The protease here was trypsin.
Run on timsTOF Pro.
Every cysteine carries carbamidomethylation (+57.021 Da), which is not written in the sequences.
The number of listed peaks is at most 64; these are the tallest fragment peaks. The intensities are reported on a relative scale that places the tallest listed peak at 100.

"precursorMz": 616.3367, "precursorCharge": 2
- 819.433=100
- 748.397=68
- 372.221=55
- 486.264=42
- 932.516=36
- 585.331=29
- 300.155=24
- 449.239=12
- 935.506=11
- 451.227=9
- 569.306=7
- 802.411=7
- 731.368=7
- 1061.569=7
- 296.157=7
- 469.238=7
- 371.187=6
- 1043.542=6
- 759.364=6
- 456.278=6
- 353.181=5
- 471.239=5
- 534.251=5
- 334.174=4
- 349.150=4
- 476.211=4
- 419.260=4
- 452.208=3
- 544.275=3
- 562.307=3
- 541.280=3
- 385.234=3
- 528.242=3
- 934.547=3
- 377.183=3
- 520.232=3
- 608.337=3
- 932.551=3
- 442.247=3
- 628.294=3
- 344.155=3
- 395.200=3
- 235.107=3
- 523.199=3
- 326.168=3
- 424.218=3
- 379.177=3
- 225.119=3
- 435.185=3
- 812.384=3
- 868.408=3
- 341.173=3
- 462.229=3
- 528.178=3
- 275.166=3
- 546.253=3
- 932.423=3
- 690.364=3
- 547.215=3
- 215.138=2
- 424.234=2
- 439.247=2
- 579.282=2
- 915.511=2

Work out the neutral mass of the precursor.
It is 1230.659 Da, since (m/z − 1.00728) × 2 gives that value.

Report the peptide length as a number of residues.
Its length is 11 residues.

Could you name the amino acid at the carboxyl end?
Lysine, written K.

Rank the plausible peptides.
GIELAYVNPQK (confidence 0.99)

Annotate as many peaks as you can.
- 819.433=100 [y7]
- 748.397=68 [y6]
- 372.221=55 [y3]
- 486.264=42 [y4]
- 932.516=36 [y8]
- 585.331=29 [y5]
- 300.155=24 [b3]
- 449.239=12 [unknown]
- 935.506=11 [unknown]
- 451.227=9 [unknown]
- 569.306=7 [unknown]
- 802.411=7 [y7-NH3]
- 731.368=7 [y6-NH3]
- 1061.569=7 [y9]
- 296.157=7 [unknown]
- 469.238=7 [y4-NH3]
- 371.187=6 [unknown]
- 1043.542=6 [y9-H2O]
- 759.364=6 [unknown]
- 456.278=6 [unknown]
- 353.181=5 [unknown]
- 471.239=5 [unknown]
- 534.251=5 [unknown]
- 334.174=4 [int(AYV)]
- 349.150=4 [unknown]
- 476.211=4 [unknown]
- 419.260=4 [unknown]
- 452.208=3 [unknown]
- 544.275=3 [unknown]
- 562.307=3 [unknown]
- 541.280=3 [unknown]
- 385.234=3 [unknown]
- 528.242=3 [unknown]
- 934.547=3 [unknown]
- 377.183=3 [int(YVN)]
- 520.232=3 [unknown]
- 608.337=3 [unknown]
- 932.551=3 [unknown]
- 442.247=3 [unknown]
- 628.294=3 [unknown]
- 344.155=3 [unknown]
- 395.200=3 [unknown]
- 235.107=3 [int(AY)]
- 523.199=3 [unknown]
- 326.168=3 [unknown]
- 424.218=3 [unknown]
- 379.177=3 [unknown]
- 225.119=3 [unknown]
- 435.185=3 [unknown]
- 812.384=3 [unknown]
- 868.408=3 [unknown]
- 341.173=3 [unknown]
- 462.229=3 [unknown]
- 528.178=3 [unknown]
- 275.166=3 [unknown]
- 546.253=3 [unknown]
- 932.423=3 [unknown]
- 690.364=3 [unknown]
- 547.215=3 [unknown]
- 215.138=2 [unknown]
- 424.234=2 [unknown]
- 439.247=2 [unknown]
- 579.282=2 [unknown]
- 915.511=2 [unknown]

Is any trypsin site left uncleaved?
The peptide contains none.

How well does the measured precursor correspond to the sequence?
Theoretical m/z = 616.3377, thus error = -1.6 ppm.